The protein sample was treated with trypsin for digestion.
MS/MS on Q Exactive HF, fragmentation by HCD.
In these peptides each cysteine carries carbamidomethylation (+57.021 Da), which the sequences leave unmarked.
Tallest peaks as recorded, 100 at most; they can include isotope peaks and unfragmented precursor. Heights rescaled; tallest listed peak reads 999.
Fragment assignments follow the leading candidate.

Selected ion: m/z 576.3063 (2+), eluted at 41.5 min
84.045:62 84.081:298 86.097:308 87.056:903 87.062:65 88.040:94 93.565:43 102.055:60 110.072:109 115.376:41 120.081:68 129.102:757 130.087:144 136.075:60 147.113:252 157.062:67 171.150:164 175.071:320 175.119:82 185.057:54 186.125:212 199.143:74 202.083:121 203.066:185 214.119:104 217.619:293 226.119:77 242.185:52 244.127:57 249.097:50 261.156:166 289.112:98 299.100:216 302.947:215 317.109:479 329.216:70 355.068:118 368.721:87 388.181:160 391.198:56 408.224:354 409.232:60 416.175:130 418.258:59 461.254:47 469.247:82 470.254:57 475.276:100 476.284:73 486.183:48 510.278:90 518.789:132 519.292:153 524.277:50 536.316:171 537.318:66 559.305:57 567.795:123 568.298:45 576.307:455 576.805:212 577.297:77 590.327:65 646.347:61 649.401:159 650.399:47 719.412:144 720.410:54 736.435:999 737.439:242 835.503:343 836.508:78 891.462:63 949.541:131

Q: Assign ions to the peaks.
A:
ion	m/z
y1 +K	147.113
y2 +N	261.156
y3 +F	408.224
y4 +K	536.316
y5 +L	649.401
y6 +S	736.435
y6++	368.721
y7 +V	835.503
y7++	418.258
y8 +N	949.541
y8++	475.276
y9++ +S	518.789
b2 +DS	203.066
b3 +N	317.109
b4 +V	416.175
b8	891.462
y1-H2O	129.102
y1-NH3	130.087
y2-NH3	244.127
y3-NH3	391.198
y4-NH3	519.292
y6-NH3	719.412
y9-NH3++	510.278
b2-H2O	185.057
b3-H2O	299.100
b5-NH3	486.183
a1	88.040
a2	175.071
a3	289.112
a4	388.181
precursor-NH3++	567.795
precursor++	576.307
internal-NV-CO	186.125
internal-SN	202.083
internal-NV	214.119
internal-LK	242.185
internal-SLK	329.216
internal-SLKF	476.284
immonium K-NH3	84.081
immonium L/I	86.097
immonium N	87.056
immonium F	120.081
y4 iso1	537.318
precursor-NH3++ iso1	568.298
precursor++ iso1	576.805
y5 iso1	650.399
y6-NH3 iso1	720.410
y6 iso1	737.439
y7 iso1	836.508

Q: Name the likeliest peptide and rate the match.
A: DSNVSLKFNK - very high, 99%